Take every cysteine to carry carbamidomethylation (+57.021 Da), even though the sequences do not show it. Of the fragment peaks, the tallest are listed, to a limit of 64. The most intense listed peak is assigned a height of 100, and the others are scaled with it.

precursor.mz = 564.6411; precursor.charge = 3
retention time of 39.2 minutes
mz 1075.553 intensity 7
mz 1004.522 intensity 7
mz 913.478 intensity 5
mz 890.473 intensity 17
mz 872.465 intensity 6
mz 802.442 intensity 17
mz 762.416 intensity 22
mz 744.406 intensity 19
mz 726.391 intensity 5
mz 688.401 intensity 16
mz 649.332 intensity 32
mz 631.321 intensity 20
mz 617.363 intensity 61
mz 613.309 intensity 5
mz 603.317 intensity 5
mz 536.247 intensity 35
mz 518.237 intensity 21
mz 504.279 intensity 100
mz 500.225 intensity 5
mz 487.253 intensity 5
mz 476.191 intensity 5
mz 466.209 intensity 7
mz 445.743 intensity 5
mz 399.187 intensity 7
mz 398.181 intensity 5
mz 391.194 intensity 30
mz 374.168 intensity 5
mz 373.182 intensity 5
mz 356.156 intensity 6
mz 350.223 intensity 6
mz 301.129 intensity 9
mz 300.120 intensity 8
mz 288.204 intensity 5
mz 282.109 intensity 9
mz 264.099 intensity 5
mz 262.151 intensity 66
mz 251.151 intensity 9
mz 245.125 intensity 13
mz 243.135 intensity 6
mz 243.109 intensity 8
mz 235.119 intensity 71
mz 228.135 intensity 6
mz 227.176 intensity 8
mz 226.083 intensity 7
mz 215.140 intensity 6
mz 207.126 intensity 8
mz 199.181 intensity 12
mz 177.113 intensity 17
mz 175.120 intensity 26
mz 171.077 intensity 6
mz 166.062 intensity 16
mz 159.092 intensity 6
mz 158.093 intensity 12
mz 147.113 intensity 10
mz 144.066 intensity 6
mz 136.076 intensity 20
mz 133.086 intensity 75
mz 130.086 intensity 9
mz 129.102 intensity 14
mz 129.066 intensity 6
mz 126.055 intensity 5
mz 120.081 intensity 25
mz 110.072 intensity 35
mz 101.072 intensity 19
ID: (+42.01)-EQVHLIQNAIIESR
How sure: 99%
PTMs: acetylation on the N-terminus | Elemental formula: C73H122N22O24 | Monoisotopic mass: 1690.9002 Da | Species: Homo sapiens | Observed mass: 1690.901 Da | Residues whose order the peaks leave open: E1-Q2
Ion assignments: imm Q at 101.072; imm H at 110.072; a1 at 144.066; y1-17 at 158.093; y1 at 175.120; int. LI-28 at 199.181; int. IE-28 at 215.140; int. LI at 227.176; int. QV at 228.135; int. QN at 243.109; int. IE at 243.135; y2-17 at 245.125; int. HL at 251.151; y2 at 262.151; b2-18 at 282.109; b2 at 300.120; y3-18 at 373.182; y3-17 at 374.168; y3 at 391.194; b3 at 399.187; b7^2 at 445.743; y4-17 at 487.253; y4 at 504.279; b4-18 at 518.237; b4 at 536.247; y5 at 617.363; b5-18 at 631.321; b5 at 649.332; y6 at 688.401; b6-18 at 744.406; b6 at 762.416; y7 at 802.442; b7-18 at 872.465; b7 at 890.473; y8-17 at 913.478; b8 at 1004.522; b9 at 1075.553

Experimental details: Taxonomy: Homo sapiens. Recorded for this sample: material: ejaculated spermatozoa. Peptides were produced with trypsin as the protease. Fragmented using HCD.